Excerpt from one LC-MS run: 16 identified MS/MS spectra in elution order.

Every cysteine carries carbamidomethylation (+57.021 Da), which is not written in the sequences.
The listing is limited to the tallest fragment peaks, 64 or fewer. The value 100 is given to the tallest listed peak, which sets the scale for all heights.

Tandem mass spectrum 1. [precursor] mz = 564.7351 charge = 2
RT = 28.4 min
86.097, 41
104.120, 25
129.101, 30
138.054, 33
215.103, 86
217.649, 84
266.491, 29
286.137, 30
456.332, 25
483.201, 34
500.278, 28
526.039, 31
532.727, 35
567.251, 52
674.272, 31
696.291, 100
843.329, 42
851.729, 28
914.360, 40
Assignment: VDAM[Oxidation]EDNRY
P(correct): 99%
Monoisotopic mass: 1127.4553 Da; Precursor mass error: +0.3 ppm
Fragment assignments:
696.291 → y_5
215.103 → b_2
567.251 → y_4
843.329 → y_6
914.360 → y_7
286.137 → b_3

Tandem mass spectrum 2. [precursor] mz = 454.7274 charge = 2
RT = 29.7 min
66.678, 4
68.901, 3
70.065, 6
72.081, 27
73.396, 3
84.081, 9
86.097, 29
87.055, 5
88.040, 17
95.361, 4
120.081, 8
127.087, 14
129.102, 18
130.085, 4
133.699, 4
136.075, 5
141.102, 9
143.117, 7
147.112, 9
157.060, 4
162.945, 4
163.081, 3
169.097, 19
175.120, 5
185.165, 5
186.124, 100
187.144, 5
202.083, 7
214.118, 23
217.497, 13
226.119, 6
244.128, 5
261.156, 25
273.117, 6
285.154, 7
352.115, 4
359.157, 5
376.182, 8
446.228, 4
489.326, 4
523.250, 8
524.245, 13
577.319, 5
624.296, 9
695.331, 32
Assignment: NVATFDNK
P(correct): 99%
Monoisotopic mass: 907.4399 Da; Precursor mass error: +0.3 ppm
Fragment assignments:
186.124 → a_2
695.331 → y_6
72.081 → immonium V
261.156 → y_2
214.118 → b_2
129.102 → y_1-H2O
88.040 → immonium D
84.081 → immonium K-NH3
624.296 → y_5
147.112 → y_1
376.182 → y_3
120.081 → immonium F
523.250 → y_4
285.154 → b_3
359.157 → y_3-NH3
244.128 → y_2-NH3
87.055 → a_1
130.085 → y_1-NH3

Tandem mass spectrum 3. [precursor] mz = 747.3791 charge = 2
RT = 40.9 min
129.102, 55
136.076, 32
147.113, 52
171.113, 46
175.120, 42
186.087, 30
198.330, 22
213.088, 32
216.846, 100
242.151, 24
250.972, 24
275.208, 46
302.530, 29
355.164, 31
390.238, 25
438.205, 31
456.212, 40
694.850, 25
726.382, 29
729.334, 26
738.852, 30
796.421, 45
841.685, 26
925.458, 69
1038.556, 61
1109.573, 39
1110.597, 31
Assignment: TPDAAIEGSYVDKK
P(correct): 99%
Monoisotopic mass: 1492.7409 Da; Precursor mass error: +1.8 ppm
Fragment assignments:
925.458 → y_8
1038.556 → y_9
129.102 → y_1-H2O
147.113 → y_1
171.113 → a_2
275.208 → y_2
796.421 → y_7
456.212 → b_5
1109.573 → y_10
136.076 → immonium Y
213.088 → internal PD
438.205 → b_5-H2O
355.164 → internal PDAA
738.852 → prec-NH3^2
390.238 → y_3

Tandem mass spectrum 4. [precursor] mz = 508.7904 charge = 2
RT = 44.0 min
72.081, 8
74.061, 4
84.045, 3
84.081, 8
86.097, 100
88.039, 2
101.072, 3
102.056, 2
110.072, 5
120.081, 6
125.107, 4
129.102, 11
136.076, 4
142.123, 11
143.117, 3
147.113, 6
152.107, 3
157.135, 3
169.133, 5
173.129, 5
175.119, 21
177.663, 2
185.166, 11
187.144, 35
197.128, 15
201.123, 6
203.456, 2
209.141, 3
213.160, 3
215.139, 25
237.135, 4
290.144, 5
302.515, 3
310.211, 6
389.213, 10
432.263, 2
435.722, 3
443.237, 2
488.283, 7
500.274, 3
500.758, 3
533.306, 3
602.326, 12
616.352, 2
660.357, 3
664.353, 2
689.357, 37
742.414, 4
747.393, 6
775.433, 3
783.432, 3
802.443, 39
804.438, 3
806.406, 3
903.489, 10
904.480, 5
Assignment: LTLSNVVDR
P(correct): 99%
Monoisotopic mass: 1015.5662 Da; Precursor mass error: +0.0 ppm
Fragment assignments:
86.097 → immonium L/I
802.443 → y_7
689.357 → y_6
187.144 → a_2
215.139 → b_2
175.119 → y_1
197.128 → b_2-H2O
602.326 → y_5
903.489 → y_8
389.213 → y_3
72.081 → immonium V
488.283 → y_4
310.211 → b_3-H2O
201.123 → internal LS
290.144 → y_2
173.129 → internal LS-CO
74.061 → immonium T
500.274 → prec-NH3^2
443.237 → y_8-H2O^2
88.039 → immonium D

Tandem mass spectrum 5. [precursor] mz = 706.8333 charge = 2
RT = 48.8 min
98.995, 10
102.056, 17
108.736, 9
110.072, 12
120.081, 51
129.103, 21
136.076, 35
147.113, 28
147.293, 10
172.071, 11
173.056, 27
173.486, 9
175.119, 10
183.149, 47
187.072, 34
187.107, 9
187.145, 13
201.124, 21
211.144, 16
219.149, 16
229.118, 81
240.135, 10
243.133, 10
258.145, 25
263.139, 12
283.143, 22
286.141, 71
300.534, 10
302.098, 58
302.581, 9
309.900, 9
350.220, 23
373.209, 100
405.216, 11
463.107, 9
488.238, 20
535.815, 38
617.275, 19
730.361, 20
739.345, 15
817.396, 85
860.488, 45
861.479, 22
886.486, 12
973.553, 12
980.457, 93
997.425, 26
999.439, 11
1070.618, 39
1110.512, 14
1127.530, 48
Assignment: ADVFYSIEDPEK
P(correct): 99%
Monoisotopic mass: 1411.6507 Da; Precursor mass error: +0.9 ppm
Fragment assignments:
373.209 → y_3
980.457 → y_8
817.396 → y_7
286.141 → b_3
120.081 → immonium F
1127.530 → y_9
136.076 → immonium Y
187.072 → b_2
147.113 → y_1
258.145 → a_3
201.124 → internal SI
129.103 → y_1-H2O
488.238 → y_4
730.361 → y_6
617.275 → y_5
102.056 → immonium E
1110.512 → y_9-NH3
243.133 → internal IE

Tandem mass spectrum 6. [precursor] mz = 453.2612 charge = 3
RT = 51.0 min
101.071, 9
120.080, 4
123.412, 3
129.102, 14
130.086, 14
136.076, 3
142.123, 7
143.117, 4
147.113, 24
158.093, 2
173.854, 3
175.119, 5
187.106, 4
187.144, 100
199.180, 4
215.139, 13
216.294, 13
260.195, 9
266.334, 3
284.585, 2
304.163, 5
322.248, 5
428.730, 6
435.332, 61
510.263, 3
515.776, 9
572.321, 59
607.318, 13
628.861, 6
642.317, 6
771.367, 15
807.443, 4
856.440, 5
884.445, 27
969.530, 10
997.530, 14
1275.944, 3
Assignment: TILQERDELIK
P(correct): 99%
Monoisotopic mass: 1356.7613 Da; Precursor mass error: +0.4 ppm
Fragment assignments:
187.144 → y_3^2
572.321 → y_9^2
147.113 → y_1
129.102 → y_1-H2O
130.086 → y_1-NH3
215.139 → b_2
101.071 → immonium Q
515.776 → y_8^2
260.195 → y_2
628.861 → y_10^2
428.730 → b_7^2
856.440 → b_7

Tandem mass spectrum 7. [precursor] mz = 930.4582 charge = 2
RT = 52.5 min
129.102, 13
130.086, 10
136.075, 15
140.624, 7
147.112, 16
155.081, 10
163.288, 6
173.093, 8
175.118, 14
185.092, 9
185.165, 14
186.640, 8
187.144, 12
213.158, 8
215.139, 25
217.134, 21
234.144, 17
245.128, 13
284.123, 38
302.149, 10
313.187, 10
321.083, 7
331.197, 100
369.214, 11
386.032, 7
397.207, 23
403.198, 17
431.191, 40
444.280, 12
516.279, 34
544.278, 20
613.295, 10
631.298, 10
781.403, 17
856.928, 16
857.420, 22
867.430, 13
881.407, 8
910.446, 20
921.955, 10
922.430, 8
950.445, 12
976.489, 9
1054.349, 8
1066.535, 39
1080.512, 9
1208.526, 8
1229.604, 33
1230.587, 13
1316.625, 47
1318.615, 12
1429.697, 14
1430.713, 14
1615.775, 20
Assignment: FPGEISYGVEYSSLPSK
P(correct): 99%
Monoisotopic mass: 1858.8989 Da; Precursor mass error: +1.6 ppm
Fragment assignments:
331.197 → y_3
1316.625 → y_12
431.191 → b_4
1066.535 → y_10
284.123 → internal PGE
516.279 → a_5
1229.604 → y_11
397.207 → internal PGEI
217.134 → a_2
1615.775 → y_15
544.278 → b_5
910.446 → y_8
403.198 → a_4
781.403 → y_7
234.144 → y_2
856.928 → y_16^2
147.112 → y_1
136.075 → immonium Y
1429.697 → y_13
245.128 → b_2
129.102 → y_1-H2O
950.445 → b_9
444.280 → y_4
313.187 → y_3-H2O
613.295 → b_6-H2O
631.298 → b_6
302.149 → b_3
921.955 → prec-NH3^2
155.081 → internal PG
130.086 → y_1-NH3
185.092 → internal PS

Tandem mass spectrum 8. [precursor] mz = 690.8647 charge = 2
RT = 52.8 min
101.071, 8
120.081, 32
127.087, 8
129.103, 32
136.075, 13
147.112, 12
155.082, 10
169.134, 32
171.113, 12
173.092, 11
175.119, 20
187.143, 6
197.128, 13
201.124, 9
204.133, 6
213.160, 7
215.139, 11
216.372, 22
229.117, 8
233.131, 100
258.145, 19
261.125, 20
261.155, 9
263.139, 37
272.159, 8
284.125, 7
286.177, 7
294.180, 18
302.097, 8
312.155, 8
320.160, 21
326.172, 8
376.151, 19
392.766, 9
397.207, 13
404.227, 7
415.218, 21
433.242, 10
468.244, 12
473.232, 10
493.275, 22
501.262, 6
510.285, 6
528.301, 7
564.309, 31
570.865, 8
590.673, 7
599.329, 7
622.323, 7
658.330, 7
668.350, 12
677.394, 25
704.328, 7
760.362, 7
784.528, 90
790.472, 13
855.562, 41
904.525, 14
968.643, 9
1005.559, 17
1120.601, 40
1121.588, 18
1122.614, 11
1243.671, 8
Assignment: M[Oxidation]IDTNLLAAQFK
P(correct): 99%
Monoisotopic mass: 1379.7119 Da; Precursor mass error: +2.1 ppm
Fragment assignments:
233.131 → a_2
1120.601 → y_10
120.081 → immonium F
129.103 → y_1-H2O
564.309 → y_5
677.394 → y_6
493.275 → y_4
261.125 → b_2
376.151 → b_3
294.180 → y_2
1005.559 → y_9
904.525 → y_8
197.128 → b_2-CH4SO
790.472 → y_7
147.112 → y_1
101.071 → immonium Q
312.155 → b_3-CH4SO
404.227 → y_3-H2O
704.328 → b_6

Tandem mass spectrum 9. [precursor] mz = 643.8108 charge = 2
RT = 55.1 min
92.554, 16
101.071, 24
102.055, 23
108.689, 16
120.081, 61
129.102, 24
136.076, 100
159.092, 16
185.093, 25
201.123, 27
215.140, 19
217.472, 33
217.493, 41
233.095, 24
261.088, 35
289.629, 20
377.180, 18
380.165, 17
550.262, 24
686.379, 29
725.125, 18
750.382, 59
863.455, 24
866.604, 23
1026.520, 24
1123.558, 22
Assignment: EMYLSILM[Oxidation]DR
P(correct): 90%
Monoisotopic mass: 1285.6046 Da; Precursor mass error: +1.9 ppm
Fragment assignments:
136.076 → immonium Y
750.382 → y_6
261.088 → b_2
686.379 → y_6-CH4SO
201.123 → internal LS
863.455 → y_7
550.262 → y_4
1026.520 → y_8
233.095 → a_2
102.055 → a_1

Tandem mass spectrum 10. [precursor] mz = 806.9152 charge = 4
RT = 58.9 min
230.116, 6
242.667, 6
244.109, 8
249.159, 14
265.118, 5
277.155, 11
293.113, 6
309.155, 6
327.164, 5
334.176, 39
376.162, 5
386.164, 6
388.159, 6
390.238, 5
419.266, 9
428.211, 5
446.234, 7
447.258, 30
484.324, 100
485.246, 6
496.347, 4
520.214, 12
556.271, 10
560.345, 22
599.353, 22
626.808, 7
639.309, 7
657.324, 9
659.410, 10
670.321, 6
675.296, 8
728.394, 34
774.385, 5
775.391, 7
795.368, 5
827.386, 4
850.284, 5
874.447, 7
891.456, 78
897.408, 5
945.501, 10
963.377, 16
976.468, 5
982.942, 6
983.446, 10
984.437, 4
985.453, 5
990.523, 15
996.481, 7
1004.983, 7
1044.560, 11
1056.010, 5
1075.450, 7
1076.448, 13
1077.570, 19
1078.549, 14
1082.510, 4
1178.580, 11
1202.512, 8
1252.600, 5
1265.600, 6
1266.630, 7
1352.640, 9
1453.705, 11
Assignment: AVYILVDGNVATPTQTQTSSTSVYEDPLVR
P(correct): 90%
Monoisotopic mass: 3223.6249 Da; Precursor mass error: +2.1 ppm
Fragment assignments:
484.324 → y_4
891.456 → y_7
334.176 → b_3
728.394 → y_6
447.258 → b_4
599.353 → y_5
560.345 → b_5
1077.570 → y_9
990.523 → y_8
249.159 → internal YI-CO
1453.705 → y_13
277.155 → internal YI
1044.560 → b_10
659.410 → b_6
945.501 → b_9
556.271 → internal PTQTQ
419.266 → a_4
446.234 → y_7^2
1004.983 → y_18^2
996.481 → y_18-NH3^2
874.447 → y_7-NH3
386.164 → internal VDGN
230.116 → internal TQ
309.155 → internal PTQ-H2O
242.667 → y_4^2
293.113 → internal YE
428.211 → internal TPTQ
390.238 → internal YIL
327.164 → internal PTQ
265.118 → internal YE-CO
1082.510 → y_20-NH3^2

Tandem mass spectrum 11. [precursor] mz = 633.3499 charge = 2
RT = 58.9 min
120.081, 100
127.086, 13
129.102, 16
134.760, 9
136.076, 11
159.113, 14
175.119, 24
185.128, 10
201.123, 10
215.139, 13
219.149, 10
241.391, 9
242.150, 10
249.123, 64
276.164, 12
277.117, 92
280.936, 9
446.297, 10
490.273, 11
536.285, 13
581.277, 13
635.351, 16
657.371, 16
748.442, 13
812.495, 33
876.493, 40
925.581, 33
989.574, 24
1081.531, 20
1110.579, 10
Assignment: FELGALVM[Oxidation]ITR
P(correct): 99%
Monoisotopic mass: 1264.6849 Da; Precursor mass error: +0.2 ppm
Fragment assignments:
120.081 → immonium F
277.117 → b_2
249.123 → a_2
876.493 → y_8
812.495 → y_8-CH4SO
925.581 → y_9-CH4SO
175.119 → y_1
989.574 → y_9
635.351 → y_5
748.442 → y_6
536.285 → y_4
215.139 → internal IT
276.164 → y_2
242.150 → internal LGA
185.128 → internal AL

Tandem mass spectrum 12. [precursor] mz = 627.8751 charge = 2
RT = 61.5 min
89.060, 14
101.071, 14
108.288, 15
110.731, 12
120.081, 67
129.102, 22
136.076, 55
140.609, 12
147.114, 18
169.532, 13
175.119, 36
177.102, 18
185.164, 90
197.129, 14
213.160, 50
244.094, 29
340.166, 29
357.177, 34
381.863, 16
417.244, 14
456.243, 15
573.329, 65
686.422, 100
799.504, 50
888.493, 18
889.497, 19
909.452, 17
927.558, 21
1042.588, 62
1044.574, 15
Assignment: VLDQILGVLER
P(correct): 99%
Monoisotopic mass: 1253.7343 Da; Precursor mass error: +1.0 ppm
Fragment assignments:
686.422 → y_6
185.164 → a_2
573.329 → y_5
1042.588 → y_9
213.160 → b_2
799.504 → y_7
175.119 → y_1
357.177 → internal LDQ
244.094 → internal DQ
927.558 → y_8
456.243 → b_4
101.071 → immonium Q
417.244 → y_3

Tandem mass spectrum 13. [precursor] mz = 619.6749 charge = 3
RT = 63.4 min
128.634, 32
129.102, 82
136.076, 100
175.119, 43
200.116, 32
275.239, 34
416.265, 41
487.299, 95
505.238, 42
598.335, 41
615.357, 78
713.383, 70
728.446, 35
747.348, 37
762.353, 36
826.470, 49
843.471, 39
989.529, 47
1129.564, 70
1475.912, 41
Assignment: KIENIDLSTDIQALQR
P(correct): 99%
Monoisotopic mass: 1856.0003 Da; Precursor mass error: +1.4 ppm
Fragment assignments:
487.299 → y_4
615.357 → y_5
1129.564 → b_10
713.383 → b_6
826.470 → b_7
175.119 → y_1
416.265 → y_3
598.335 → y_5-NH3
843.471 → y_7
728.446 → y_6

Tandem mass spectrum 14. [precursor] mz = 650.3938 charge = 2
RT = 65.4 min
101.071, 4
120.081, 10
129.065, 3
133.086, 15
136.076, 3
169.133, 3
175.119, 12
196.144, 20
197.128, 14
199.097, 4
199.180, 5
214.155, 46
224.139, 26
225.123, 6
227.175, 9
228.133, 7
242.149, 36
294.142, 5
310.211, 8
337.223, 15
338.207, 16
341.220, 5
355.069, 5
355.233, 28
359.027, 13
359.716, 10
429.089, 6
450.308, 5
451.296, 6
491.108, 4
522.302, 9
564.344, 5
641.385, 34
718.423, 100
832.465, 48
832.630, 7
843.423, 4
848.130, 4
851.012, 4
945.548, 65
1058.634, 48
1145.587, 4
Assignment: QLILNPVSLFR
P(correct): 99%
Monoisotopic mass: 1298.7711 Da; Precursor mass error: +1.5 ppm
Fragment assignments:
718.423 → y_6
945.548 → y_8
832.465 → y_7
1058.634 → y_9
214.155 → a_2
242.149 → b_2
641.385 → prec-H2O^2
355.233 → b_3
224.139 → b_2-H2O
338.207 → b_3-NH3
337.223 → b_3-H2O
197.128 → internal PV
175.119 → y_1
120.081 → immonium F
359.716 → y_6^2
522.302 → y_4
227.175 → internal LI
228.133 → internal LN
225.123 → b_2-NH3
199.180 → internal LI-CO
564.344 → b_5-H2O
450.308 → b_4-H2O
341.220 → internal ILN
101.071 → a_1
169.133 → internal PV-CO

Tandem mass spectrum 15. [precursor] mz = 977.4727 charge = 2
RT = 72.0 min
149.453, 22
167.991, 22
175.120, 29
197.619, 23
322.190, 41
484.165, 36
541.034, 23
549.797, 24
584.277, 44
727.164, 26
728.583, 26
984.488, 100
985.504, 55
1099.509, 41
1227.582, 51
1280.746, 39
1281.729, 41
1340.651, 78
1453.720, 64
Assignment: NGDDVLLQDGPFVDFFR
P(correct): 99%
Monoisotopic mass: 1952.9268 Da; Precursor mass error: +2.0 ppm
Fragment assignments:
984.488 → y_8
1340.651 → y_11
1453.720 → y_12
1227.582 → y_10
584.277 → y_4
322.190 → y_2
1099.509 → y_9
484.165 → b_5-NH3
175.120 → y_1

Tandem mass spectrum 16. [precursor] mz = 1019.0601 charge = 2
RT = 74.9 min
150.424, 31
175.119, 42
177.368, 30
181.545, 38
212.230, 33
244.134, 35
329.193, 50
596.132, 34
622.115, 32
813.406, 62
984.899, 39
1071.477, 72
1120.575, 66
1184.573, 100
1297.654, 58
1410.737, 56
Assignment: LAETVLLLLEEHVM[Oxidation]TPGR
P(correct): 90%
Monoisotopic mass: 2036.0976 Da; Precursor mass error: +3.9 ppm
Fragment assignments:
1184.573 → y_10
1071.477 → y_9
1120.575 → y_10-CH4SO
813.406 → y_7
1297.654 → y_11
1410.737 → y_12
329.193 → y_3
175.119 → y_1

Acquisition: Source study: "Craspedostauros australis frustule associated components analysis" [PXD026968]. The sample under study is from Craspedostauros australis. Proteomic characterization of frustule associated components (FACs) from the fouling diatom Craspedostauros australis, to identify the polypeptide (caFAP1) that forms the cell wall coating. Anion-exchange purified FACs were analysed as gel bands, and the whole urea/DTT cell wall extract was analysed in gel pieces. The digesting enzyme was trypsin. MS instrument: Q Exactive HF.